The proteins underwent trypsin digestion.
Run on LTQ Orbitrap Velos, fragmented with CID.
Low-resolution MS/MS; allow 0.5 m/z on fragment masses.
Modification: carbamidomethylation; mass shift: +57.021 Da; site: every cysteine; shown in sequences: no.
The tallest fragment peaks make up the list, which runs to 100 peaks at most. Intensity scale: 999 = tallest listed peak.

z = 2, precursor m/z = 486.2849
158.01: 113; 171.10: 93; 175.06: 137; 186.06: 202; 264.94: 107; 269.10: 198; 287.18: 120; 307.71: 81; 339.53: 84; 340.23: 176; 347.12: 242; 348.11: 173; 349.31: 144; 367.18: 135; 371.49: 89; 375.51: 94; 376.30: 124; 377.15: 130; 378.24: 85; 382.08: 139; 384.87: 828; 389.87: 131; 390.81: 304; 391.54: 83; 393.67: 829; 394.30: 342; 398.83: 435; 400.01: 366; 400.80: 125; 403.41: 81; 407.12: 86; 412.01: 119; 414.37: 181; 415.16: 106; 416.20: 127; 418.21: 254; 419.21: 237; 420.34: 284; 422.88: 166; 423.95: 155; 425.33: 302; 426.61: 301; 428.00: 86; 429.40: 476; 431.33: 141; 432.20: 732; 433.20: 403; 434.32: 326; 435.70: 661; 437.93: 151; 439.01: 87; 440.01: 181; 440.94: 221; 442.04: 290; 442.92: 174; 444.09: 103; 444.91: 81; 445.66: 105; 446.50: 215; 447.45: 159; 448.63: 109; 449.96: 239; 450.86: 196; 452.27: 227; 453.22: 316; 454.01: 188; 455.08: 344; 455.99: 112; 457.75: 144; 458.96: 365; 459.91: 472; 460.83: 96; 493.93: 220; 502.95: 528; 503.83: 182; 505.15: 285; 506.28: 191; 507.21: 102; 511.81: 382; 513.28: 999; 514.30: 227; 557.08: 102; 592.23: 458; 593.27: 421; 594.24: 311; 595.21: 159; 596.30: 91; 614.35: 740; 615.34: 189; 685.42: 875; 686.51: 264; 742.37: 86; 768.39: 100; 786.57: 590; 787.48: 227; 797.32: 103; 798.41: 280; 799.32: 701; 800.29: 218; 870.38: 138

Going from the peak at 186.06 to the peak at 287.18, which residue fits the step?
It works out to 101.12, which fits threonine (T) (residue mass 101.05).

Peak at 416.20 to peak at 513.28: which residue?
That is a gap of 97.08, so it matches proline (P) (residue mass 97.05).

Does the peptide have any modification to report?
Modifications to report: none.

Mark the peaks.
175.06 y1 +R
416.20 y3 +IK
513.28 y4 +P
614.35 y5 +T
685.42 y6 +A
786.57 y7 +T
393.67 y7++
429.40 y8++ +A
186.06 b2 +NA
287.18 b3 +T
797.32 b8
768.39 y7-H2O
269.10 b3-H2O
158.01 a2 or y1-NH3
514.30 y4 iso1
615.34 y5 iso1
686.51 y6 iso1
787.48 y7 iso1

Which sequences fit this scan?
NATATPIKR
Estimated confidence: almost certain, 99%